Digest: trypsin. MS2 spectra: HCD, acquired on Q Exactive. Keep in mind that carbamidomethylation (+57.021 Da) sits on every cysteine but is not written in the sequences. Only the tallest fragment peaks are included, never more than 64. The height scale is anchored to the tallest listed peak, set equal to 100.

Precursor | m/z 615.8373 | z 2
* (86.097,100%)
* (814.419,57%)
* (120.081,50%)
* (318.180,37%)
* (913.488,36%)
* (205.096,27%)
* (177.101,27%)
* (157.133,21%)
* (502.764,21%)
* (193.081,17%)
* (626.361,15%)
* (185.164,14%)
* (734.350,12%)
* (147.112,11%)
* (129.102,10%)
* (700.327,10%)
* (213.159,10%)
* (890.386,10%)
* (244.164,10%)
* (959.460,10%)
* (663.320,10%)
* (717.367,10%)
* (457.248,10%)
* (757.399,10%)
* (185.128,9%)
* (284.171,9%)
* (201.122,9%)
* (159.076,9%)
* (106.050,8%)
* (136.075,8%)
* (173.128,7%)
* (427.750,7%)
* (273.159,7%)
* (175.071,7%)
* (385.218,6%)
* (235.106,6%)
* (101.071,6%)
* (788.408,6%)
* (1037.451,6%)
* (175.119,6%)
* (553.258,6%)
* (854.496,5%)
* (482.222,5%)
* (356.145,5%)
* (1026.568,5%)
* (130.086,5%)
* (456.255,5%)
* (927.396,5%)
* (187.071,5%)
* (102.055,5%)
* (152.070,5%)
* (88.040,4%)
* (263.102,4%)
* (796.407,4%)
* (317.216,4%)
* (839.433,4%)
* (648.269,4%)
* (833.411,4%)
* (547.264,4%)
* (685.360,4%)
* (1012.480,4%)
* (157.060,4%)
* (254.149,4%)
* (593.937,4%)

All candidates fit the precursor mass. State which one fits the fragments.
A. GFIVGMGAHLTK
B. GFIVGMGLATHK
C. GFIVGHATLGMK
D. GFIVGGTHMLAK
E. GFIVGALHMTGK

Choose B, GFIVGMGLATHK.

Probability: 99%
Identified fragments: y(1) 147.11; y(2) 284.17; y(3) 385.22; y(4) 456.26; y(6) 626.36; y(7) 757.40; y(8) 814.42; y(9) 913.49; y(9)^2 457.25; y(10) 1026.57; b(2) 205.10; b(3) 318.18; y(1)-18 129.10; y(1)-17 130.09; y(8)-18 796.41; a(2) 177.10; internal LA-28 157.13; internal LA 185.13; internal IV-28 185.16; internal IV 213.16; L/I immonium 86.10; F immonium 120.08